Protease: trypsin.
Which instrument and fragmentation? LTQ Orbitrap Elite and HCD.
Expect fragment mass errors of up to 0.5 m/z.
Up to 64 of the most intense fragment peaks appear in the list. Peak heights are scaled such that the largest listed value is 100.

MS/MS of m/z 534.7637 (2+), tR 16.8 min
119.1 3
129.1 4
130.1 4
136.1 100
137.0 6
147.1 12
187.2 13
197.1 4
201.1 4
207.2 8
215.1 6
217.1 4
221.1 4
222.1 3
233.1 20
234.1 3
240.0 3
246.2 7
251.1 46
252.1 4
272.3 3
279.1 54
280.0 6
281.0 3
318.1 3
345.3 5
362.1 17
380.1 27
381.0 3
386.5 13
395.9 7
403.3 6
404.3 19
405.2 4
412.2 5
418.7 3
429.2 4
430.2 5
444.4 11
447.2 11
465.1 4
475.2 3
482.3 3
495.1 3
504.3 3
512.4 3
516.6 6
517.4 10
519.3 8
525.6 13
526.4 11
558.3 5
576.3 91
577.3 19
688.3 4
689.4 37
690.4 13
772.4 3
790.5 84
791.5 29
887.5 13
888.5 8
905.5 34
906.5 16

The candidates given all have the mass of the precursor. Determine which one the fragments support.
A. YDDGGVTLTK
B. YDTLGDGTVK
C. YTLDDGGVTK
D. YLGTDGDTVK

(B)
Matched b and y ions: 6 for A, 12 for B, 4 for C and 5 for D.

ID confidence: very high
Peak annotations: 129.1 y1-H2O; 147.1 y1; 246.2 y2; 251.1 a2; 279.1 b2; 345.3 y7(2+); 362.1 b3-H2O; 380.1 b3; 381.0 b3 13C; 404.3 y4; 405.2 y4 13C; 444.4 y9-H2O(2+); 475.2 b4-H2O; 519.3 y5; 525.6 parent-H2O(2+); 558.3 y6-H2O; 576.3 y6; 577.3 y6 13C; 689.4 y7; 690.4 y7 13C; 772.4 y8-H2O; 790.5 y8; 791.5 y8 13C; 887.5 y9-H2O; 905.5 y9; 906.5 y9 13C